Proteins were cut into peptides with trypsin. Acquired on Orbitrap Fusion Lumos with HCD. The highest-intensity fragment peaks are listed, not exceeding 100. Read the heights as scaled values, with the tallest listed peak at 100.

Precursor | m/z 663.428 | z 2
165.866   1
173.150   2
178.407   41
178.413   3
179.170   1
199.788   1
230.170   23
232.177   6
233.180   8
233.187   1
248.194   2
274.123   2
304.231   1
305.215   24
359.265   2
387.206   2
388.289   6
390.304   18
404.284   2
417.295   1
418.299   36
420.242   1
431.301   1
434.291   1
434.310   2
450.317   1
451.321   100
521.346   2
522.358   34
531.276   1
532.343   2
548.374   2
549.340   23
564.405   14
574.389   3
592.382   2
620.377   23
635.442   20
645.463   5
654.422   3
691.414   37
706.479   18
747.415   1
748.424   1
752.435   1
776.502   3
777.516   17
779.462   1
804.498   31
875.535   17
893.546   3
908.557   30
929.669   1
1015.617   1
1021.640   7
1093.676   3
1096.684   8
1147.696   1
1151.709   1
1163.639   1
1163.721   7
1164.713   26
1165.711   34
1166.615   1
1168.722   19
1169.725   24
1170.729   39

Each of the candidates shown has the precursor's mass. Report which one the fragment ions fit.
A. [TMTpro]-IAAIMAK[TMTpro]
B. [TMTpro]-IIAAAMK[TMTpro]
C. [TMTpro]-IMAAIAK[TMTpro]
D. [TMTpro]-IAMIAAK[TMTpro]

Best fit: C

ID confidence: almost certain
Labelled peaks:
274.123  internal MAA
305.215  cleaved tag
387.206  internal MAAI
390.304  a1
418.299  b1
434.291  y1-NH3
451.321  y1
521.346  a2
522.358  y2
549.340  b2
592.382  a3
620.377  b3
635.442  y3
654.422  precursor-H2O^2
691.414  b4
706.479  y4
776.502  a5
777.516  y5
804.498  b5
875.535  b6
908.557  y6